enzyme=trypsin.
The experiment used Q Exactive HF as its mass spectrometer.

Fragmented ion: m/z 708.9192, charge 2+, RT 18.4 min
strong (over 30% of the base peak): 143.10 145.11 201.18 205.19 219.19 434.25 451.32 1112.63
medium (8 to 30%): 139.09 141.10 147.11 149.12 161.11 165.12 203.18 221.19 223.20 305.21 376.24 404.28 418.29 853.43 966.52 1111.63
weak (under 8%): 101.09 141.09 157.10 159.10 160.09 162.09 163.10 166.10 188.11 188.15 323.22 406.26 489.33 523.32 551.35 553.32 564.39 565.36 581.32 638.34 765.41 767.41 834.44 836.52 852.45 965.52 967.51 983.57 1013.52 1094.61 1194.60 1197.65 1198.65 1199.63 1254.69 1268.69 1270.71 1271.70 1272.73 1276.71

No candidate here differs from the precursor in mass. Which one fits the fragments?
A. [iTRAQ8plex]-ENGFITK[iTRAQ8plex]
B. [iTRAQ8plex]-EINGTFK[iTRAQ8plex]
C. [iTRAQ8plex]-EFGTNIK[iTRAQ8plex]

[iTRAQ8plex]-EFGTNIK[iTRAQ8plex], listed as C. Tally of matched b and y ions: 4 for A, 4 for B and 9 for C.

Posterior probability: 99%
What each peak is:
y1+: 451.32
y2+: 564.39
y5+: 836.52
y6+: 983.57
b1+: 434.25
b2+: 581.32
b3+: 638.34
b5+: 853.43
b6+: 966.52
a1+: 406.26
a2+: 553.32
whole tag: 305.21